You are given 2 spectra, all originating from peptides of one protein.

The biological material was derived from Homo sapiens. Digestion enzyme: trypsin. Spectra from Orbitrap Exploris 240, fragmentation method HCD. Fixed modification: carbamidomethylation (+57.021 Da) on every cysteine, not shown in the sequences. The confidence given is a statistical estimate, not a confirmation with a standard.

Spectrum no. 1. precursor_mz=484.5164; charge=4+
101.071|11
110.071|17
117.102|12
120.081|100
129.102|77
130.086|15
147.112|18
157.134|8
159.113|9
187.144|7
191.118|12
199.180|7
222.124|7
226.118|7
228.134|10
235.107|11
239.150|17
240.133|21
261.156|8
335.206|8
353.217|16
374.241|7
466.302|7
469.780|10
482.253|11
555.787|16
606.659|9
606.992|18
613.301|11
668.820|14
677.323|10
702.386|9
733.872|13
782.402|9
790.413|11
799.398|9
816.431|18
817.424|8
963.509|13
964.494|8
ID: VQKLLQDFFNGRDLNK, 99%
Interpreted peaks:
ion	m/z
immonium Q	101.071
immonium F	120.081
y1-H2O	129.102
y1-NH3	130.086
y1	147.112
b2	228.134
y2	261.156
y3	374.241
y8++	482.253
y9++	555.787
y10++	613.301
y11-NH3++	668.820
y11++	677.323
y6	702.386
y12++	733.872
y13++	790.413
y7-NH3	799.398
y7	816.431

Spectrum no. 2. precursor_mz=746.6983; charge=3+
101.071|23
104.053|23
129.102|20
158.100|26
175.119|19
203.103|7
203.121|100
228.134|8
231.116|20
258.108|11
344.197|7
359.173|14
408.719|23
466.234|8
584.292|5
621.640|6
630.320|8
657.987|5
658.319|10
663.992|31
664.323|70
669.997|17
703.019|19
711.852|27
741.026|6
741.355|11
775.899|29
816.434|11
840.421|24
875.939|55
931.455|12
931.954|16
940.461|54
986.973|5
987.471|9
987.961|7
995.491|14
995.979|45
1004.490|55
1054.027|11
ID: MVQEAEKYKAEDEVQRER, 99%
Interpreted peaks:
ion	m/z
immonium Q	101.071
immonium M	104.053
y1	175.119
a2	203.121
int VQ	228.134
b2	231.116
int QE	258.108
y5++	344.197
b3	359.173
y6++	408.719
y7++	466.234
y10++	630.320
y16+++	669.997
y17+++	703.019
y11++	711.852
precursor-NH3+++	741.026
precursor-NH3+++ isotope	741.355
y12++	775.899
y6	816.434
y13++	840.421
y14++	875.939
y7	931.455
y15-NH3++	931.954
y15++	940.461
y16-H2O++	995.491
y16-NH3++	995.979
y16++	1004.490
y17++	1054.027

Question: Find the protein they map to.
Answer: Heat shock 70 kDa protein 1A (HSPA1A, P0DMV8).

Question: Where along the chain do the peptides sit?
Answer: VQKLLQDFFNGRDLNK (346-361), MVQEAEKYKAEDEVQRER (518-535).

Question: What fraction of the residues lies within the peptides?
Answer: 34/641 residues (5%).